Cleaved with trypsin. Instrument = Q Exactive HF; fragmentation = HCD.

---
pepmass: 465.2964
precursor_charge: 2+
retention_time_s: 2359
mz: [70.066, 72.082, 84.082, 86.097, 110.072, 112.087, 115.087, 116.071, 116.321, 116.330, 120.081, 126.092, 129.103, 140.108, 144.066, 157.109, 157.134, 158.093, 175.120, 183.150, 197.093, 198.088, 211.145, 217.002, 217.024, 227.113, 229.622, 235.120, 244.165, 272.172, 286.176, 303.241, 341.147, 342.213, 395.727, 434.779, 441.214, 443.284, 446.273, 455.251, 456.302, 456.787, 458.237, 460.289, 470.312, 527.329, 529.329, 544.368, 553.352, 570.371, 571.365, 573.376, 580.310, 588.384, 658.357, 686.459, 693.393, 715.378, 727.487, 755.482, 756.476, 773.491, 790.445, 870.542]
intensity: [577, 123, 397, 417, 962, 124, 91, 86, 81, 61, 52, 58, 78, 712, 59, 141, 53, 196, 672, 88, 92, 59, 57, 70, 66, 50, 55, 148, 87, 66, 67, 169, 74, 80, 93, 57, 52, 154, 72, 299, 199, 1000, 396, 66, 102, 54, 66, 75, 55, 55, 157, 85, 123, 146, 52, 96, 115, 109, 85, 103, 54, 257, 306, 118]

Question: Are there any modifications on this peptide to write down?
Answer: Yes. Present: propionylation on K6.

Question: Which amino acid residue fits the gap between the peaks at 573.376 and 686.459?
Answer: Difference 113.083, in line with leucine or isoleucine (L/I) (residue mass 113.084).

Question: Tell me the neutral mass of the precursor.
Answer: 928.578 Da, calculated as (m/z − 1.00728) × 2.

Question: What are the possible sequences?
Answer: RSLLTK(+56.03)R
Confidence: 90%

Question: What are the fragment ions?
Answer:
456.787 → p-NH3++
175.120 → y1
86.097 → Imm-L/I
773.491 → y6
456.302 → p-H2O++
158.093 → y1-NH3
571.365 → b5
157.109 → y1-H2O
112.087 → Imm-R-NH3
755.482 → b6
470.312 → b4
686.459 → y5
573.376 → y4
727.487 → a6
342.213 → y2-NH3
460.289 → y3
553.352 → b5-H2O
227.113 → b2-NH3